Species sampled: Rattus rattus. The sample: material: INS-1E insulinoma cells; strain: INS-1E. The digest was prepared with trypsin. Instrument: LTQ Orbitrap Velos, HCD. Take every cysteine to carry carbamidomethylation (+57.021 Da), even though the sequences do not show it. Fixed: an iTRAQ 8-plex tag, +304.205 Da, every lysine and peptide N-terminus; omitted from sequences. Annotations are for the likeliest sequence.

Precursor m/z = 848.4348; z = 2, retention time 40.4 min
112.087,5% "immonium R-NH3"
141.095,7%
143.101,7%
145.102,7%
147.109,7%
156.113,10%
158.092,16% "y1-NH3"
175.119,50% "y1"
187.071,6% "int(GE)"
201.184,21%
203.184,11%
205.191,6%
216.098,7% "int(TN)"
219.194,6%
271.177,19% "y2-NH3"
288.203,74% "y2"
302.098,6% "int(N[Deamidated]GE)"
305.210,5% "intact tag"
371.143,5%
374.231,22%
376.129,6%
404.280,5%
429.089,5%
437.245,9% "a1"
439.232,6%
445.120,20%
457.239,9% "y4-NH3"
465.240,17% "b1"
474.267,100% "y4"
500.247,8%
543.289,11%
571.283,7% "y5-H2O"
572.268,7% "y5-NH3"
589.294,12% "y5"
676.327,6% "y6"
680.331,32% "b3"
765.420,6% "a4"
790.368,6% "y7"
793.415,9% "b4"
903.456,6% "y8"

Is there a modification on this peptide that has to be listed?
Yes. Reportable: deamidation on N8.

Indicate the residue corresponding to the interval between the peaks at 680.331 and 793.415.
The residue matching the gap of 113.084 is leucine or isoleucine (L/I), residue mass 113.084.

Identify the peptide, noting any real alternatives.
CTNILNSN[Deamidated]GELR - confident, 99%

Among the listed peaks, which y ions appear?
y1, y2, y4, y5, y6, y7 and y8.

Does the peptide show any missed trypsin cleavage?
Missed sites: 0.